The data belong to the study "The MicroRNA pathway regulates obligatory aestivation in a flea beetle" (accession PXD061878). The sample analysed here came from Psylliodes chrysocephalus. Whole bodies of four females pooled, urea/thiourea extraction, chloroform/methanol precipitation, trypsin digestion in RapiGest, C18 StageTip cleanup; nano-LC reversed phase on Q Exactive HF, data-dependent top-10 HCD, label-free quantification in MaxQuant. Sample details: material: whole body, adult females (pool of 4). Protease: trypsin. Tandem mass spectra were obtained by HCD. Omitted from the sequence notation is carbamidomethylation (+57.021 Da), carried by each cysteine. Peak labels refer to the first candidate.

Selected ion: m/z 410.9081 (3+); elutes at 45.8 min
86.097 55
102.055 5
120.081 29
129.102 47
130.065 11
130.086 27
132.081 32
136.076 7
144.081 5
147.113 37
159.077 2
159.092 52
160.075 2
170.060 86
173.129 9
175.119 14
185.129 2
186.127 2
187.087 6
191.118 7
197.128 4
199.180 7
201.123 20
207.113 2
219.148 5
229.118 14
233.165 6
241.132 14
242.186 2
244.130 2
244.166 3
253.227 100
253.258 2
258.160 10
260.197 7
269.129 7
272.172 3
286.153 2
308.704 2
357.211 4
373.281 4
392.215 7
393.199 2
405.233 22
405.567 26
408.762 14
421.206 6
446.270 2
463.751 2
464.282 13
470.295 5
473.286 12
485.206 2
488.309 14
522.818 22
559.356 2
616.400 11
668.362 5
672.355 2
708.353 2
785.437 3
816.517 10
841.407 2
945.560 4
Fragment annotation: 147.113 = y1; 260.197 = y2; 373.281 = y3; 488.309 = y4; 616.400 = y5; 308.704 = y5++; 816.517 = y7; 408.762 = y7++; 945.560 = y8; 473.286 = y8++; 522.818 = y9++; 286.153 = b2; 129.102 = y1-H2O; 130.086 = y1-NH3; 242.186 = y2-H2O; 470.295 = y4-H2O; 464.282 = y8-H2O++; 841.407 = b7-NH3; 421.206 = b7-NH3++; 258.160 = a2; 405.233 = parent-NH3+++; 357.211 = LKD internal; 86.097 = imm(L/I); 102.055 = imm(E); 159.092 = imm(W); 405.567 = parent-NH3+++ isotope
Suggested sequence: WVESLKDIIK
Estimated probability: 0.99
Mods: none; Monoisotopic mass: 1229.7020 Da; Explained intensity: 49%; Bonds covered: 8 of 9; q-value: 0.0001; Protein match: Uncharacterized protein (PSYICH_LOCUS366, A0A9P0G6K5); Species: Psylliodes chrysocephalus; Neutral mass: 1229.702 Da